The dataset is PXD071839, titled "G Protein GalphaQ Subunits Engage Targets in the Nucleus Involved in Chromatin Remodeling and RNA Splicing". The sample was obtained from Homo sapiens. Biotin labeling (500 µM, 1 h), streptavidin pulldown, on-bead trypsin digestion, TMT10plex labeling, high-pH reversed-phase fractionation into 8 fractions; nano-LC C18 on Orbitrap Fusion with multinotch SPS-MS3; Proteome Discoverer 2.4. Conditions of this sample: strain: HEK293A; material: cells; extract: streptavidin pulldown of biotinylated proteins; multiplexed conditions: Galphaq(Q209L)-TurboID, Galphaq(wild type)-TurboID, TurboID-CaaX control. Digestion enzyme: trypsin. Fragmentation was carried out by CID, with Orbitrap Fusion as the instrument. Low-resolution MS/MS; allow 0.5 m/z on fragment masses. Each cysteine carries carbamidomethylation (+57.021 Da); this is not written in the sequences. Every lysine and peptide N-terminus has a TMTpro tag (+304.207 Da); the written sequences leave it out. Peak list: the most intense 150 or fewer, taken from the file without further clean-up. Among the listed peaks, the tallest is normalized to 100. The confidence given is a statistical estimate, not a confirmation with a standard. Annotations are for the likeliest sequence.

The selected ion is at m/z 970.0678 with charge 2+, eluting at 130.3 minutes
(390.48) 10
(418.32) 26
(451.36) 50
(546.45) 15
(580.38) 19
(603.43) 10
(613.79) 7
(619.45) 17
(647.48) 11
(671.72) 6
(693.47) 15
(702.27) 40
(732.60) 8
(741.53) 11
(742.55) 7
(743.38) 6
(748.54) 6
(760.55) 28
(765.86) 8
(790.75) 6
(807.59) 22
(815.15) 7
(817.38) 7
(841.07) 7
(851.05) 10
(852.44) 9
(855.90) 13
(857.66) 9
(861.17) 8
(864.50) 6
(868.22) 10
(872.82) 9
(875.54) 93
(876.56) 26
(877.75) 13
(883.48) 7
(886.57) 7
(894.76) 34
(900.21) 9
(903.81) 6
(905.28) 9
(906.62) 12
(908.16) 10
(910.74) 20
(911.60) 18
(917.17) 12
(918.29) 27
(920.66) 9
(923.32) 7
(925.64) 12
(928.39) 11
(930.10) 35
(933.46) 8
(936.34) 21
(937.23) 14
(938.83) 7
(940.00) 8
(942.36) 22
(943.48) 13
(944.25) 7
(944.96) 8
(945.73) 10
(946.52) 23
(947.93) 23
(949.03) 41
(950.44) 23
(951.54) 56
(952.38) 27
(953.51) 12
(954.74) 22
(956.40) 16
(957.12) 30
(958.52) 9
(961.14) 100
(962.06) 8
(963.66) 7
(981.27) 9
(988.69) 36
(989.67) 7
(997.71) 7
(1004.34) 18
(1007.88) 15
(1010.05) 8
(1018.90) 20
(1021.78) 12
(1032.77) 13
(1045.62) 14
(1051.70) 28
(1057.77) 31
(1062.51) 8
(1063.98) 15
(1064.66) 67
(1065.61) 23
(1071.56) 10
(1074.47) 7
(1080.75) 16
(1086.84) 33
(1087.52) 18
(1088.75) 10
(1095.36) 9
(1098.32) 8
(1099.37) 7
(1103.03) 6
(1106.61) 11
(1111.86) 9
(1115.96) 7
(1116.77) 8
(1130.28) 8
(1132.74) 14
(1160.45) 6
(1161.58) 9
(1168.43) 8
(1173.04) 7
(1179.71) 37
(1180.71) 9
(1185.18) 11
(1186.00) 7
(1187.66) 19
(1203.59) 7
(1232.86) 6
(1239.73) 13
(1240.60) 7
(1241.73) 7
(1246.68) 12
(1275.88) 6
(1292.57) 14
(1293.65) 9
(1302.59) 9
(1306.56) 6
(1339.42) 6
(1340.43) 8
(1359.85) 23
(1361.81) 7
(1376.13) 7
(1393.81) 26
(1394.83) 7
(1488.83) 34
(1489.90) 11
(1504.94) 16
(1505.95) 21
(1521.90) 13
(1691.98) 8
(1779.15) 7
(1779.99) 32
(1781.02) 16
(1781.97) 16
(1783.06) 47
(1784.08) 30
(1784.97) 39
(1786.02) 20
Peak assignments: 451.36 (y1 +K), 580.38 (y2 +E), 693.47 (y3 +L), 807.59 (y4 +N), 951.54 (y6 +GS), 1064.66 (y7 +I), 1179.71 (y8 +D), 1393.81 (y10 +TL), 1521.90 (y11 +Q), 418.32 (b1 +L), 546.45 (b2 +Q), 647.48 (b3 +T), 760.55 (b4 +L), 875.54 (b5 +D), 988.69 (b6 +I), 1045.62 (b7 +G), 1132.74 (b8 +S), 1246.68 (b9 +N), 1359.85 (b10 +L), 1488.83 (b11 +E), 619.45 (a3), 732.60 (a4), 961.14 (parent-H2O++), 952.38 (y6 13C), 989.67 (b6 13C), 1065.61 (y7 13C), 1180.71 (y8 13C), 1394.83 (y10 13C), 1489.90 (b11 13C)
Peptide matches: {"LQTLDIGSNLEK": 0.99}
PTMs: only the fixed ones; Theoretical neutral mass: 1938.1283 Da; Source protein: EH domain-binding protein 1 (EHBP1, Q8NDI1); Protein positions: 723-734; Protein's organism: Homo sapiens; Precursor neutral mass: 1938.121 Da